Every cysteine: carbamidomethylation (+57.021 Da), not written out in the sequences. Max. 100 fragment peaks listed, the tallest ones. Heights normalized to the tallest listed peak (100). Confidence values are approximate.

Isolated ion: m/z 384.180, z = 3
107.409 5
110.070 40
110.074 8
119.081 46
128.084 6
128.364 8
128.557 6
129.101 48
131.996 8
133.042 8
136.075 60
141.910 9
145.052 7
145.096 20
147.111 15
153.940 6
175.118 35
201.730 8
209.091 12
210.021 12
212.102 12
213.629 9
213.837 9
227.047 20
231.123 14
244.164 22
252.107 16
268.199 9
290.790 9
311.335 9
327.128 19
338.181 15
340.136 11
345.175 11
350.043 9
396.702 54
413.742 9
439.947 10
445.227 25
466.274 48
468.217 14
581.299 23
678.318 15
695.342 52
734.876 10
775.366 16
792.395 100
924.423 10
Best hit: TCPPNDKYR, 99%
Molecular formula: C48H75N15O16S
Calculated monoisotopic mass: 1149.5237 Da
Explained intensity: 51%
Bonds covered: 7 of 8
Organism: Mus musculus
Observed mass: 1149.518 Da
Peptide ends: one end was not made by the enzyme
Order not shown by the fragments: T1-C2
Annotation: C(cam) immonium = 133.042; Y immonium = 136.075; y1 = 175.118; internal PN = 212.102; internal PND = 327.128; y2 = 338.181; y6++ = 396.702; y7++ = 445.227; y3 = 466.274; y4 = 581.299; y5-NH3 = 678.318; y5 = 695.342; y6-NH3 = 775.366; y6 = 792.395

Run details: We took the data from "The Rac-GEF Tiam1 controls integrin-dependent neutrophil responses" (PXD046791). Sampled organism(s): Mus musculus. Sample conditions: material: neutrophils; treatment: fMLP; bait GST-Rac1-G15A; extract: GST-Rac1-G15A pull-down, high-pH reversed-phase fractions. The protease here was trypsin. Peptides were fragmented with HCD and the spectra were recorded on Orbitrap Fusion Lumos.